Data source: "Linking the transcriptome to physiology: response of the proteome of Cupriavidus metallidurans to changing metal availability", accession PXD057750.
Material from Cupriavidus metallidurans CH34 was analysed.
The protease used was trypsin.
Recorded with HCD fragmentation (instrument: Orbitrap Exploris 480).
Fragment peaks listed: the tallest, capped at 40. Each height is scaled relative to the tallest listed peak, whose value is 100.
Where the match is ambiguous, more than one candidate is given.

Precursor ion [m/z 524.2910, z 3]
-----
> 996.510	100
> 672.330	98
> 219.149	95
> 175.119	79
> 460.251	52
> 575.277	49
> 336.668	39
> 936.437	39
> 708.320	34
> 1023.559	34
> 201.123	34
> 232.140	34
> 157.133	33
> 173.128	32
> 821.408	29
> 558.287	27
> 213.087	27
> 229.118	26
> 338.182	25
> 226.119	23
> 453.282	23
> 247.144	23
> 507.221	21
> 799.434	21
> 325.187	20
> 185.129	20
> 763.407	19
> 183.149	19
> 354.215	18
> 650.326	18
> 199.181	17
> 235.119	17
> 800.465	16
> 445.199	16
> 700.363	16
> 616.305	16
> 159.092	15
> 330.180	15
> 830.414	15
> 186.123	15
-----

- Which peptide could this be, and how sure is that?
  FVTVKPGAVPDVEGR
Confidence: 0.99
Next best: -

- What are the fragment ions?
  175.119 [y1 +R]; 232.140 [y2 +G]; 460.251 [y4 +VE]; 575.277 [y5 +D]; 672.330 [y6 +P]; 336.668 [y6^2]; 996.510 [y10]; 247.144 [b2 +FV]; 800.465 [b8]; 330.180 [b3-H2O]; 219.149 [a2]; 173.128 [VT-CO internal]; 201.123 [VT internal]; 213.087 [PD internal]; 226.119 [PGA internal]; 229.118 [VE internal]; 325.187 [PGAV internal]; 354.215 [KPGA internal]

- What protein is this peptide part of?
  Protocatechuate (Dihydroxy benzoate) 3,4-dioxygenase, alpha subunit (pcaG, Q1LG44), residues 99 to 113.

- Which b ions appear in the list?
  b2 and b8.